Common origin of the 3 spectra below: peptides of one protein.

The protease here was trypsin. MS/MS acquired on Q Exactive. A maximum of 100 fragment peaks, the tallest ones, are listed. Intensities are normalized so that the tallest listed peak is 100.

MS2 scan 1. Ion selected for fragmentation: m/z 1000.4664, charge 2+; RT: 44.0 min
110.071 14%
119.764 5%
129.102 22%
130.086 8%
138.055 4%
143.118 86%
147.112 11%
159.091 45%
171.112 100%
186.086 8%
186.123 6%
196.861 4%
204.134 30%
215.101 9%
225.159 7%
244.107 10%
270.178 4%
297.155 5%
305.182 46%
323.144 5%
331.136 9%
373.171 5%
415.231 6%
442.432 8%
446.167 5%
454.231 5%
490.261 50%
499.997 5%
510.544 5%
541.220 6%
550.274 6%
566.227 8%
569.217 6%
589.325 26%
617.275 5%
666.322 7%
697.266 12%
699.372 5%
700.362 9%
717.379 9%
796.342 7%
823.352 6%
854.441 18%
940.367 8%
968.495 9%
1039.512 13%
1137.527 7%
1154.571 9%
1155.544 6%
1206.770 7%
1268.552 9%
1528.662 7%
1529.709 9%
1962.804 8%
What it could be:
1) AVVDSGWMDANHQVGQTGK 0.99
Assigned peaks:
mz,ion
147.112,y(1)
204.134,y(2)
305.182,y(3)
490.261,y(5)
589.325,y(6)
717.379,y(7)
854.441,y(8)
968.495,y(9)
1039.512,y(10)
1154.571,y(11)
171.112,b(2)
270.178,b(3)
129.102,y(1)-18
130.086,y(1)-17
186.123,y(2)-18
415.231,y(4)-18
699.372,y(7)-18
700.362,y(7)-17
1137.527,y(11)-17
1268.552,y(12)-17
454.231,b(5)-18
143.118,a(2)
186.086,int(AN)
215.101,int(VD)
244.107,int(GW)
323.144,int(ANH)
446.167,int(DSGW)
110.071,imm(H)
159.091,imm(W)

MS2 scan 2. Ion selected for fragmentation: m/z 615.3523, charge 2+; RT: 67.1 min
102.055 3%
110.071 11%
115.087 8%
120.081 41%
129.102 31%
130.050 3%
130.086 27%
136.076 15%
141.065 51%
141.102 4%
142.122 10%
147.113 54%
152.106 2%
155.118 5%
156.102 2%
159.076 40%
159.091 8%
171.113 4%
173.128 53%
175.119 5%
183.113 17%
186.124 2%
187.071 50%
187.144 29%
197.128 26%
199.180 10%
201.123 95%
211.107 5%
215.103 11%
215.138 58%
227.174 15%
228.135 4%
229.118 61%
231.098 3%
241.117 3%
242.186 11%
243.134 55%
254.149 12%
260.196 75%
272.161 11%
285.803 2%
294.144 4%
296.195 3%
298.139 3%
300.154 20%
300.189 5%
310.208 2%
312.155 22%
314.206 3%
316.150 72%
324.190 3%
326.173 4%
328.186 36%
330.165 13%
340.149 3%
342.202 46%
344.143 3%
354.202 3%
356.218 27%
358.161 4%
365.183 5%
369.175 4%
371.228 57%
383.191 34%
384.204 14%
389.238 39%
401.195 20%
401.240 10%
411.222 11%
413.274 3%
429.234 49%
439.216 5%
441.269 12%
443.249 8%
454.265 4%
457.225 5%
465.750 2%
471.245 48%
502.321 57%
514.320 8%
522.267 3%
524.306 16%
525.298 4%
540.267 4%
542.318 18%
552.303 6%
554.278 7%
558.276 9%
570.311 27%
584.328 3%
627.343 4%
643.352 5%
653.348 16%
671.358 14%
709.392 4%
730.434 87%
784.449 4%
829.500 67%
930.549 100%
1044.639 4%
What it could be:
1) ADITVDILEIK 0.99
Assigned peaks:
mz,ion
147.113,y(1)
260.196,y(2)
389.238,y(3)
502.321,y(4)
730.434,y(6)
829.500,y(7)
930.549,y(8)
187.071,b(2)
300.154,b(3)
129.102,y(1)-18
130.086,y(1)-17
242.186,y(2)-18
371.228,y(3)-18
383.191,b(4)-18
159.076,a(2)
272.161,a(3)
296.195,int(ITV-18)
298.139,int(TVD-18)
312.155,int(DIT-18)
314.206,int(ITV)
316.150,int(TVD)
328.186,int(VDI)
330.165,int(DIT)
342.202,int(DIL)
356.218,int(ILE)
429.234,int(DITV)
441.269,int(VDIL)
471.245,int(DILE)
102.055,imm(E)

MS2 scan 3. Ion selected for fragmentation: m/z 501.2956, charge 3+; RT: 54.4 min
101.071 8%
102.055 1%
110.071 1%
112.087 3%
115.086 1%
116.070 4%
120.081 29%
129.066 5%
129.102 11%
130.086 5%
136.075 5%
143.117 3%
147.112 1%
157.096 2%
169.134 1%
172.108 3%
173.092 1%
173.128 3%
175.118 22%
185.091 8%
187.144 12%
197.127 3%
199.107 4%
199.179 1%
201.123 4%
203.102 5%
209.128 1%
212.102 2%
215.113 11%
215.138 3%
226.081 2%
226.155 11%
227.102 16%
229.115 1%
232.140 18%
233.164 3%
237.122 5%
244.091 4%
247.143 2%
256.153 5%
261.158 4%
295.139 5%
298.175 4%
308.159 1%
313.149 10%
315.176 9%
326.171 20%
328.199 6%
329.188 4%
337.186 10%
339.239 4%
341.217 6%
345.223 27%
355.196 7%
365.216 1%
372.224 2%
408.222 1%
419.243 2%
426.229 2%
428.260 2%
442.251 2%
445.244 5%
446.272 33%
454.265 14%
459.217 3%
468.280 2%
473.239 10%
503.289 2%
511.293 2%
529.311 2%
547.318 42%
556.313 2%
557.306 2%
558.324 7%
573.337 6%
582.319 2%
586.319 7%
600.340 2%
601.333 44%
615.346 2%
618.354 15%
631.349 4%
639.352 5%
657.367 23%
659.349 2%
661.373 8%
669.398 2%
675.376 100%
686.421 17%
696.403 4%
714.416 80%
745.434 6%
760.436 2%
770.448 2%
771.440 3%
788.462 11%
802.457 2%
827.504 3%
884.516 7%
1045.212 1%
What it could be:
1) KPEVFLIGATTIGR 0.99
Assigned peaks:
mz,ion
175.118,y(1)
232.140,y(2)
345.223,y(3)
446.272,y(4)
547.318,y(5)
618.354,y(6)
675.376,y(7)
788.462,y(8)
226.155,b(2)
355.196,b(3)
454.265,b(4)
601.333,b(5)
714.416,b(6)
827.504,b(7)
884.516,b(8)
215.113,y(2)-17
328.199,y(3)-17
428.260,y(4)-18
529.311,y(5)-18
600.340,y(6)-18
657.367,y(7)-18
329.188,y(7)-18^2
770.448,y(8)-18
771.440,y(8)-17
209.128,b(2)-17
337.186,b(3)-18
696.403,b(6)-18
573.337,a(5)
686.421,a(6)
101.071,int(GA-28)
129.066,int(GA)
173.092,int(AT)
185.091,int(TT-18)
187.144,int(TI-28)
197.127,int(TI-18)
199.107,int(PE-28)
201.123,int(EV-28)
203.102,int(TT)
215.138,int(TI)
227.102,int(PE)
229.115,int(EV)
233.164,int(FL-28)
247.143,int(VF)
261.158,int(FL)
308.159,int(PEV-18)
326.171,int(PEV)
473.239,int(PEVF)
586.319,int(PEVFL)
102.055,imm(E)
112.087,imm(R-17)
120.081,imm(F)

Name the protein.
Electron transfer flavoprotein subunit alpha (HMPREF9195_00090, A0AA87NNY1, Treponema medium).

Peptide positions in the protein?
KPEVFLIGATTIGR (100-113), ADITVDILEIK (221-231), AVVDSGWMDANHQVGQTGK (280-298).

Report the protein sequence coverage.
44 of 367 residues; coverage 12%.